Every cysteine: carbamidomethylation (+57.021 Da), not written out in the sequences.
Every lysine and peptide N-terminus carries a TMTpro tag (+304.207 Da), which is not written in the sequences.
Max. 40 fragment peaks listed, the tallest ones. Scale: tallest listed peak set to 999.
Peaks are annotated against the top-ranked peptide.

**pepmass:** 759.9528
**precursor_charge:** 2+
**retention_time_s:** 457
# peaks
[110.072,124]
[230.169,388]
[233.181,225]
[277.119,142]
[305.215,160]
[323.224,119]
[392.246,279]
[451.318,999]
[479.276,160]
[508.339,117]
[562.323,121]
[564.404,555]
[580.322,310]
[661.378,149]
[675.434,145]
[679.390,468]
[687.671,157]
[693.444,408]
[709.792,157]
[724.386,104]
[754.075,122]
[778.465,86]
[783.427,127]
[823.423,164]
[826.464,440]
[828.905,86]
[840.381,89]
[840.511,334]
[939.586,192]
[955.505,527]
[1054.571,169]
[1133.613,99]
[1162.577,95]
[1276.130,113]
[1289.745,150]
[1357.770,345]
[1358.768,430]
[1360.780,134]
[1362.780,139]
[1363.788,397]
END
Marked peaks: y1+ at 451.318, y2+ at 564.404, y3+ at 693.444, y4+ at 840.511, y5+ at 939.586, b1+ at 392.246, b2+ at 479.276, b3+ at 580.322, b4+ at 679.390, b5+ at 826.464, b6+ at 955.505, y3-H2O+ at 675.434, b3-H2O+ at 562.323, b4-H2O+ at 661.378, int FE at 277.119, cleaved tag at 305.215
Putative IDs: {"SSTVFELK": "very high, 99%"}
PTMs: only the fixed ones
Formula: C57[13C]14H117N11[15N]4O20
Mass error: -2.6 ppm
Intensity explained: 57%
Cleavages seen: 7 of 7
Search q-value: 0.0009
From protein: Elongin-B (ELOB, Q15370)
Residues: 21-28
Observed mass: 1517.891 Da
Cleavage: one end was not made by the enzyme
Residues whose order the peaks leave open: none

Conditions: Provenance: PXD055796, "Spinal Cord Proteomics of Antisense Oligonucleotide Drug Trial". Sample organism: Homo sapiens. The enzyme used for digestion was trypsin. Instrument used: Orbitrap Astral. Fragmentation used: HCD.